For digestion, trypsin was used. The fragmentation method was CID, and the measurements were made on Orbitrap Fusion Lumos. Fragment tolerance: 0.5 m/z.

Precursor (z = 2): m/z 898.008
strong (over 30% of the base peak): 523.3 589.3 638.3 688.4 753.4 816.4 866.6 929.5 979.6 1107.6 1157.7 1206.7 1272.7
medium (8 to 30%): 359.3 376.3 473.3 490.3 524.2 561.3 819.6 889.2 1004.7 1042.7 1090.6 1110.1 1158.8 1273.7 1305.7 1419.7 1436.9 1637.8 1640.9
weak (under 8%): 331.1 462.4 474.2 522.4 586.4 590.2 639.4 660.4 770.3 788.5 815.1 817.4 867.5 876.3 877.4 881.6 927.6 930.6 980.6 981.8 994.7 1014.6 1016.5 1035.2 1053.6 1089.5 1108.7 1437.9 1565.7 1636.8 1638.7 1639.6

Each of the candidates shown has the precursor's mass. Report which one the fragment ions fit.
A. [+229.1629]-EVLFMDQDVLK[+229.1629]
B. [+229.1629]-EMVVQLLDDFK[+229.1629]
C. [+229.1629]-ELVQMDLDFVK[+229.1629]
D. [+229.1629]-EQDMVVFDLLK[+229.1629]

The peptide is [+229.1629]-EMVVQLLDDFK[+229.1629] (B). Looking at matched b and y ions, we get 5 for A, 20 for B, 4 for C and 4 for D.

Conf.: 99%
Ions assigned:
| m/z | ion |
|---|---|
| 331.1 | a1 |
| 359.3 | b1 |
| 376.3 | y1 |
| 462.4 | a2 |
| 473.3 | b2-NH3 |
| 474.2 | b2-NH3 M+1 |
| 490.3 | b2 |
| 523.3 | y2 |
| 524.2 | y2 M+1 |
| 561.3 | a3 |
| 589.3 | b3 |
| 590.2 | b3 M+1 |
| 638.3 | y3 |
| 639.4 | y3 M+1 |
| 660.4 | a4 |
| 688.4 | b4 |
| 753.4 | y4 |
| 788.5 | a5 |
| 816.4 | b5 |
| 817.4 | b5 M+1 |
| 866.6 | y5 |
| 867.5 | y5 M+1 |
| 889.2 | parent-H2O++ |
| 929.5 | b6 |
| 930.6 | b6 M+1 |
| 979.6 | y6 |
| 980.6 | y6 M+1 |
| 1014.6 | a7 |
| 1042.7 | b7 |
| 1090.6 | y7-NH3 |
| 1107.6 | y7 |
| 1108.7 | y7 M+1 |
| 1157.7 | b8 |
| 1158.8 | b8 M+1 |
| 1206.7 | y8 |
| 1272.7 | b9 |
| 1273.7 | b9 M+1 |
| 1305.7 | y9 |
| 1419.7 | b10 |
| 1436.9 | y10 |
| 1437.9 | y10 M+1 |